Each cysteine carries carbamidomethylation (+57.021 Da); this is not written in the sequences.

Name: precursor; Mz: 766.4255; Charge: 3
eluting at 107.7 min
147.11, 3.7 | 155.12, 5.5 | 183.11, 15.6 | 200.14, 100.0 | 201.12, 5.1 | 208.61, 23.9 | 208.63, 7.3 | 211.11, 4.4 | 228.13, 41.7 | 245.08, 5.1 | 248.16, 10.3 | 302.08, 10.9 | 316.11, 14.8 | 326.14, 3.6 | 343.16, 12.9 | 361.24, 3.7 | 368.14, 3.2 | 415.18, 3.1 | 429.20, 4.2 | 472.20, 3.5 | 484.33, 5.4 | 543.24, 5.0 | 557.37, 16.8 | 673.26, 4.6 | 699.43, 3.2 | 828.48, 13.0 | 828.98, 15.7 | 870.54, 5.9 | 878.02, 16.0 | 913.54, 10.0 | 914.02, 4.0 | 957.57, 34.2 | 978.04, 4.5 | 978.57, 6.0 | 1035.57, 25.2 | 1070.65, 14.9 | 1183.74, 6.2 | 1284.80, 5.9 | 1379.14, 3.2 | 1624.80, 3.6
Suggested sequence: NLDEAVEELTLISGQKPVITK (0.99)
Mods: none
Explained intensity: 84%
Bonds covered: 15 of 20
Source protein: Large ribosomal subunit protein uL5 (rplE, A0A3S6QMI5)
Species: Liquorilactobacillus hordei
Precursor neutral mass: 2296.255 Da
Peaks accounted for: y1 (147.11); IS-H2O internal (183.11); a2 (200.14); IS internal (201.12); b2-NH3 (211.11); b2 (228.13); DE internal (245.08); y2 (248.16); DEA internal (316.11); b3-NH3 (326.14); b3 (343.16); y3 (361.24); DEAV internal (415.18); LDEA internal (429.20); b4 (472.20); b5 (543.24); y5 (557.37); y13 2+ (699.43); y15 2+ (828.48); y15 2+ M+1 (828.98); y8 (870.54); y16 2+ (878.02); y17 2+ (913.54); y9 (957.57); y18 2+ (978.04); y19 2+ (1035.57); y10 (1070.65); y11 (1183.74); y12 (1284.80)

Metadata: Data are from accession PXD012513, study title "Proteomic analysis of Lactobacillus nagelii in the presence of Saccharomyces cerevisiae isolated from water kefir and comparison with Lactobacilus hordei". Protease used: trypsin. Spectra were acquired by HCD fragmentation; the instrument was Q Exactive HF.